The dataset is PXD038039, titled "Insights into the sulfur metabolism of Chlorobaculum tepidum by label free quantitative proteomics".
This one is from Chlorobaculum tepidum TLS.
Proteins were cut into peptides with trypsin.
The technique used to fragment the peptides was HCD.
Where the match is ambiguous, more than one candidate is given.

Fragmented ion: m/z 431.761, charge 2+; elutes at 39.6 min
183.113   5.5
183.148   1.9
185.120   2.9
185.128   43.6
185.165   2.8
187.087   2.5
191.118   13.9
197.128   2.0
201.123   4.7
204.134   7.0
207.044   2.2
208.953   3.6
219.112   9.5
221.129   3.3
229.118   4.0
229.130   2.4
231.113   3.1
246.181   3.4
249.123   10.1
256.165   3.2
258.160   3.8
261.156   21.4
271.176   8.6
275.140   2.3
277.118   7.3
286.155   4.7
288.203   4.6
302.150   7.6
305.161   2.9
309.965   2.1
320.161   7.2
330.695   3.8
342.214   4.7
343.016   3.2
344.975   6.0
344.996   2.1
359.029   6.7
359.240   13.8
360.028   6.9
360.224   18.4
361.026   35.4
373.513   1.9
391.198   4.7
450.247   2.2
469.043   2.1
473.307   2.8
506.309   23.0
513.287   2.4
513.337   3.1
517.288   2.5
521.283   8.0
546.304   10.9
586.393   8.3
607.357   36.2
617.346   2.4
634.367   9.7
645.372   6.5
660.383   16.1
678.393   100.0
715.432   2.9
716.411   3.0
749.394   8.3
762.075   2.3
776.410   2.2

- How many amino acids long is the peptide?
  It has 8 residues.

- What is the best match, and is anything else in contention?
  ALATFALR
Reliability: 99%

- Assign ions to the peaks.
  185.128 = b2; 191.118 = internal FA-CO; 219.112 = internal FA; 221.129 = internal TF-CO; 231.113 = internal TF-H2O; 249.123 = internal TF; 256.165 = b3; 271.176 = y2-NH3; 288.203 = y2; 302.150 = internal ATF-H2O; 320.161 = internal ATF; 330.695 = y6-H2O++; 342.214 = y3-NH3; 359.240 = y3; 391.198 = internal ATFA; 506.309 = y4; 607.357 = y5; 660.383 = y6-H2O; 678.393 = y6
Probable co-eluting peptide: FELIVGGK [z=2] - 204.134 = y2; 261.156 = y3; 277.118 = b2; 360.224 = y4; 473.307 = y5; 586.393 = y6; 715.432 = y7